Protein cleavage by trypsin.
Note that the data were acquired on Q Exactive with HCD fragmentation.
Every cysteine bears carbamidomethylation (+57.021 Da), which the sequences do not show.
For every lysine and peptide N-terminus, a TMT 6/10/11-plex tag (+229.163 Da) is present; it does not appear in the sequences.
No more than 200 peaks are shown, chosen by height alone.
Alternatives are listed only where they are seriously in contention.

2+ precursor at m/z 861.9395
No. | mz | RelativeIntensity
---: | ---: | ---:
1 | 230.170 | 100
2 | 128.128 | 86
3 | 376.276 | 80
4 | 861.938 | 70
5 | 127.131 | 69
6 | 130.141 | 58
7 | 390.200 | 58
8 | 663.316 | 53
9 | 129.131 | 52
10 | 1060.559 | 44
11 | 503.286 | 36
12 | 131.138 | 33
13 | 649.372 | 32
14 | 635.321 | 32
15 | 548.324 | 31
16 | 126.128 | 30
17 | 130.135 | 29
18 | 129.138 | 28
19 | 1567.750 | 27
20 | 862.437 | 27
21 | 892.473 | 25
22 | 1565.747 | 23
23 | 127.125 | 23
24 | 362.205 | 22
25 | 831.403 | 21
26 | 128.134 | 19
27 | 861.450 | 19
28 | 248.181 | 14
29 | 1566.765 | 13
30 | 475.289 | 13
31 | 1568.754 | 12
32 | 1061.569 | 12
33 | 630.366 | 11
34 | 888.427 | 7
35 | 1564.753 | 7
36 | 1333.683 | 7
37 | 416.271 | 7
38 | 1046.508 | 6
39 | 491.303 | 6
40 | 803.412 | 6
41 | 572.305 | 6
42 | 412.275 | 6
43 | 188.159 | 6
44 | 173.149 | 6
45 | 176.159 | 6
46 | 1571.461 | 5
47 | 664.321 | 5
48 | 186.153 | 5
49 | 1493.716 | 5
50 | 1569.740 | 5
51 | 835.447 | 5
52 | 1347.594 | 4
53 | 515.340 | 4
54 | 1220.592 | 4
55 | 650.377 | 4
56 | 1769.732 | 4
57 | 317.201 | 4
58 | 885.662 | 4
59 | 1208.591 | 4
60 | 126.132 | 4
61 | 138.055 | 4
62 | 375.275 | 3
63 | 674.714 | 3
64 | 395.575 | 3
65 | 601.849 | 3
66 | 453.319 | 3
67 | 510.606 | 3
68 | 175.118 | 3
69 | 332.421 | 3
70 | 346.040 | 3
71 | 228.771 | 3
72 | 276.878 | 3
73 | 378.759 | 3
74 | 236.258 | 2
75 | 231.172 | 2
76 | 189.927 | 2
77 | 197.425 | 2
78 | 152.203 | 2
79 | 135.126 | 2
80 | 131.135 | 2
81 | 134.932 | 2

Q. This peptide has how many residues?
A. It contains 11 residues.

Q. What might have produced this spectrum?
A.
  CLCPAGWTGDK - 99%

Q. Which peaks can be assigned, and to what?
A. [(126.128, "reporter"), (126.132, "reporter"), (127.125, "reporter"), (127.131, "reporter"), (128.128, "reporter"), (128.134, "reporter"), (129.131, "reporter"), (129.138, "reporter"), (130.135, "reporter"), (130.141, "reporter"), (131.135, "reporter"), (131.138, "reporter"), (230.170, "intact tag"), (231.172, "intact tag M+1"), (362.205, "a1"), (376.276, "y1"), (390.200, "b1"), (475.289, "a2"), (491.303, "y2"), (503.286, "b2"), (548.324, "y3"), (635.321, "a3"), (649.372, "y4"), (650.377, "y4 M+1"), (663.316, "b3"), (664.321, "b3 M+1"), (803.412, "a5"), (831.403, "b5"), (835.447, "y5"), (861.938, "parent++"), (862.437, "parent++ M+1"), (888.427, "b6"), (892.473, "y6"), (1060.559, "y8"), (1061.569, "y8 M+1"), (1220.592, "y9"), (1333.683, "y10"), (1347.594, "b10")]

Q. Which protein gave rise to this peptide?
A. Multiple epidermal growth factor-like domains protein 6 (MEGF6, O75095), residues 1104 to 1114.